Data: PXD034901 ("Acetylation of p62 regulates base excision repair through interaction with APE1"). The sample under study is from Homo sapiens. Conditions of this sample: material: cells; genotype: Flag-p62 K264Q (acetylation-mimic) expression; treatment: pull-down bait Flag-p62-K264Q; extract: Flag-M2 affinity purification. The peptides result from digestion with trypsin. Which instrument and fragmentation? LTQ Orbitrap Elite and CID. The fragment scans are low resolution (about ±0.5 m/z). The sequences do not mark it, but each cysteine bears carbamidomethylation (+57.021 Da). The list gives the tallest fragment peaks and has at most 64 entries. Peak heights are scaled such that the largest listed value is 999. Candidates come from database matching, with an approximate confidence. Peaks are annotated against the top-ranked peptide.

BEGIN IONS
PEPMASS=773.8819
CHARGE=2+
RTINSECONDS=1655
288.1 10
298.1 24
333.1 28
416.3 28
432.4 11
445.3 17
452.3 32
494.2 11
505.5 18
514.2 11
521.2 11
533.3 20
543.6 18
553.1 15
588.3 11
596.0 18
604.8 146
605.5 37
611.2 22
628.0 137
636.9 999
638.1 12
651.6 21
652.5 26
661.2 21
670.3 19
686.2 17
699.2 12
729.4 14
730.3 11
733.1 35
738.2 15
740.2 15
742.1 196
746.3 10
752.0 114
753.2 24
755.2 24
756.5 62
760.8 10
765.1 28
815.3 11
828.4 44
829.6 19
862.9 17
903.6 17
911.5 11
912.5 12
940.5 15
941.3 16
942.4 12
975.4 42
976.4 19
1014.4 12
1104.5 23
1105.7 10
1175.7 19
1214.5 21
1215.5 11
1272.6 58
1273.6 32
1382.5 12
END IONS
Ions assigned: 333.1 = y3, 828.4 = y8, 975.4 = y9, 1104.5 = y10, 1272.6 = y12, 636.9 = y12 2+, 1214.5 = b11, 652.5 = y6-H2O, 753.2 = y7-H2O, 628.0 = y12-H2O 2+, 829.6 = y8 13C, 976.4 = y9 13C, 1105.7 = y10 13C, 1215.5 = b11 13C
Proposed peptides:
1. [Formyl]-FVPAEM[Oxidation]GTHTVSVK (confidence 85%)
Modifications: formylation on the N-terminus and oxidation on M6 | Chemical formula: C68H107N17O22S | Precursor mass error: -0.3 ppm | Bond coverage: 5 of 13 | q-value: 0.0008 | Organism: Homo sapiens | Observed mass: 1545.749 Da